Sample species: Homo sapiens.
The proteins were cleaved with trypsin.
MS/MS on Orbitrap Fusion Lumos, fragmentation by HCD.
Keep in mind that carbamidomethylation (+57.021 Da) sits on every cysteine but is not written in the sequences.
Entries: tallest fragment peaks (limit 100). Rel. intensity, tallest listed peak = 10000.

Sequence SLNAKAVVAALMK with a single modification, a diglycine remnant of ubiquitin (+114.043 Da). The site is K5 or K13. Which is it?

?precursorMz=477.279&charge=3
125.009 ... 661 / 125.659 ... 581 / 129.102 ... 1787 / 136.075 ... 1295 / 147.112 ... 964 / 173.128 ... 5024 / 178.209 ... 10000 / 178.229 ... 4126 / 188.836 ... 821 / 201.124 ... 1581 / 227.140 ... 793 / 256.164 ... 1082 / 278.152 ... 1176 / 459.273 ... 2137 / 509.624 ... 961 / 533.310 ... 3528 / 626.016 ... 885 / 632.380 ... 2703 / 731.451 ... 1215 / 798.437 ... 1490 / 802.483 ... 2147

The answer is K5, corresponding to SLNAK[GG]AVVAALMK. K5 accounts for y5 at 533.310, y6 at 632.380 and y8 at 802.483, which K13 cannot do.

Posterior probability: 99%
Fragment annotation:
ion	m/z
y1-18	129.102
y1	147.112
a2	173.128
b2	201.124
internal AAL	256.164
y2	278.152
y5	533.310
y6	632.380
y7	731.451
b7	798.437
y8	802.483